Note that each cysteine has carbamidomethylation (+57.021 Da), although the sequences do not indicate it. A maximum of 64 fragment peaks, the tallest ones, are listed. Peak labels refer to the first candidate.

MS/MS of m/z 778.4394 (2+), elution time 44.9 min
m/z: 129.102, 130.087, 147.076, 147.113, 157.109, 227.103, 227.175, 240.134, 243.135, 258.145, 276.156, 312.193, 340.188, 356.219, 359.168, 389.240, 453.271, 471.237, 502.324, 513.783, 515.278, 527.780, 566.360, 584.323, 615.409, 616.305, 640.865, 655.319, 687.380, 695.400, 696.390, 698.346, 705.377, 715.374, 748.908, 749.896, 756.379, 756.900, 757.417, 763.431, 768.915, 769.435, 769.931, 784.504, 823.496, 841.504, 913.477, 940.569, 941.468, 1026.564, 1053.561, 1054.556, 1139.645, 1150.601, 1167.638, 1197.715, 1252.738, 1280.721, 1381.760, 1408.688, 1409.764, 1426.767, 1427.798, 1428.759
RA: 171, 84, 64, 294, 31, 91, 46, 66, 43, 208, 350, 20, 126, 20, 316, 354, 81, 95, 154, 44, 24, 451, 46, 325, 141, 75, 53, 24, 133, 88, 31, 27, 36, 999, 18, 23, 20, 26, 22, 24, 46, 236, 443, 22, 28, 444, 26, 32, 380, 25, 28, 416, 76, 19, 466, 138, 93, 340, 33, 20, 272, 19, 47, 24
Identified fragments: 147.113 is y1, 276.156 is y2, 389.240 is y3, 502.324 is y4, 615.409 is y5, 841.504 is y7, 940.569 is y8, 1197.715 is y11, 359.168 is b3, 616.305 is b6, 715.374 is b7, 941.468 is b9, 471.237 is b9++, 1054.556 is b10, 527.780 is b10++, 1167.638 is b11, 584.323 is b11++, 1280.721 is b12, 640.865 is b12++, 1409.764 is b13, 129.102 is y1-H2O, 130.087 is y1-NH3, 258.145 is y2-H2O, 823.496 is y7-H2O, 1381.760 is y13-H2O, 698.346 is b7-NH3, 1150.601 is b11-NH3, 687.380 is a7, 913.477 is a9, 1026.564 is a10, 1139.645 is a11, 769.435 is precursor-H2O++, 769.931 is precursor-NH3++, 227.103 is int PE, 227.175 is int LL, 243.135 is int EL, 340.188 is int PEL, 356.219 is int ELL, 453.271 is int PELL, 695.400 is int PELLLE
Potential peptides:
1) RSDGSLVPELLLEK, firm
Mods: none | Molecular formula: C68H118N18O23 | Error: +1.6 ppm | Cleavages seen: 8 of 13 | Observed mass: 1554.864 Da

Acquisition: Ions fragmented via HCD. Material: synthetic peptides.